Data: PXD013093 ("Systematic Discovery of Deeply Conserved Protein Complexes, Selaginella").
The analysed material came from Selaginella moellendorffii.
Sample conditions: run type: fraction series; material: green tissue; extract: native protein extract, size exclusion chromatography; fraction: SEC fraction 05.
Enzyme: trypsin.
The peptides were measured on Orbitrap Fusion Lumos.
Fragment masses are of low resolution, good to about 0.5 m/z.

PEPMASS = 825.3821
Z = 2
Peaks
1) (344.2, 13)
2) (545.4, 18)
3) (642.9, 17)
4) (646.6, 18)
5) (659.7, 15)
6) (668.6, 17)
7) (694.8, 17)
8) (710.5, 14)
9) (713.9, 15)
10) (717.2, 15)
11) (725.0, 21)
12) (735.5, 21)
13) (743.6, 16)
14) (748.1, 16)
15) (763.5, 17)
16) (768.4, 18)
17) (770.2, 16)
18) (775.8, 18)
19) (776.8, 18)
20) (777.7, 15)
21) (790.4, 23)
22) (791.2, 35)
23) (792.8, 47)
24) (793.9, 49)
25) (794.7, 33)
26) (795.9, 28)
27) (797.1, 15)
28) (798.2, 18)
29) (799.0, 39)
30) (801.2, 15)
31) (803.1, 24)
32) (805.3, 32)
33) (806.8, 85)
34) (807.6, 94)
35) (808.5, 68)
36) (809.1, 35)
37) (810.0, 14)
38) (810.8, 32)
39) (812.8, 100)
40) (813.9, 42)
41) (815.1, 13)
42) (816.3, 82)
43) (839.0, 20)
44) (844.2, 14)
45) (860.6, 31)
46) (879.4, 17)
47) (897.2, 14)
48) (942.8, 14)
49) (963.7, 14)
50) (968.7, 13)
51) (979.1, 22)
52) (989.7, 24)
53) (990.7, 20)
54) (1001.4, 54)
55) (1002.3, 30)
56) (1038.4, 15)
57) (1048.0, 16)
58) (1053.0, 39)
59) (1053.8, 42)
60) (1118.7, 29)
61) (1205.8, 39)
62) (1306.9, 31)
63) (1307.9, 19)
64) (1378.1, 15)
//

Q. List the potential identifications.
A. NSAATSEEEDAVEGLK, very strong

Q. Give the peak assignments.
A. 344.2: b4, 725.0: y14 2+, 816.3: prec-H2O 2+, 860.6: y8, 989.7: y9, 1118.7: y10, 1205.8: y11, 1306.9: y12, 1307.9: y12 M+1

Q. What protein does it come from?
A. GRAS family protein (SELMODRAFT_450025, D8SN50), residues 221 to 236 (not unique: other genes encoding it, 1).